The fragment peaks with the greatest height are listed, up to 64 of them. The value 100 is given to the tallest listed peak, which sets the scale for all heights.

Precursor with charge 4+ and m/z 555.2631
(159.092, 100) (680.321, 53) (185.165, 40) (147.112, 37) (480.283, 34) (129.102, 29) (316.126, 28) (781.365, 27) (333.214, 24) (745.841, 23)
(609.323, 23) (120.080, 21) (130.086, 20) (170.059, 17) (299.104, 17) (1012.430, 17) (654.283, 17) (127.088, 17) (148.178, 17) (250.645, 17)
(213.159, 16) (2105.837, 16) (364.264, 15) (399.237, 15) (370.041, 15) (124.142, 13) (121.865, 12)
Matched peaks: 120.080 [immonium F], 129.102 [y1-H2O+], 130.086 [y1-NH3+], 147.112 [y1+], 159.092 [immonium W], 185.165 [a2+], 213.159 [b2+], 316.126 [int(WE)], 333.214 [y3+], 399.237 [b3+], 480.283 [y4+], 609.323 [y5+], 680.321 [y11++], 745.841 [y12++], 781.365 [y13++]
Candidate peptides:
1) LVWEEAMSRFC[Carbamidomethyl]EAEFSVK | almost certain, 99%
Modified residues: carbamidomethylation on C11
Precursor mass error: -0.1 ppm
Backbone bonds with an ion: 9 of 17
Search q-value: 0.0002

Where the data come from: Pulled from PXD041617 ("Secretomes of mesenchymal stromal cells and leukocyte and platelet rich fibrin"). Sample species: Homo sapiens. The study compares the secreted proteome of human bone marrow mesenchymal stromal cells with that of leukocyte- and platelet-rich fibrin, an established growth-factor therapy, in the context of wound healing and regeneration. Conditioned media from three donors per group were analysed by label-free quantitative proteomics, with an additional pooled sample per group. Sample details: material: L-PRF conditioned medium; extract: conditioned medium, 3 kDa ultrafiltration. Cleavage enzyme: trypsin. Instrument: LTQ Orbitrap Elite, HCD.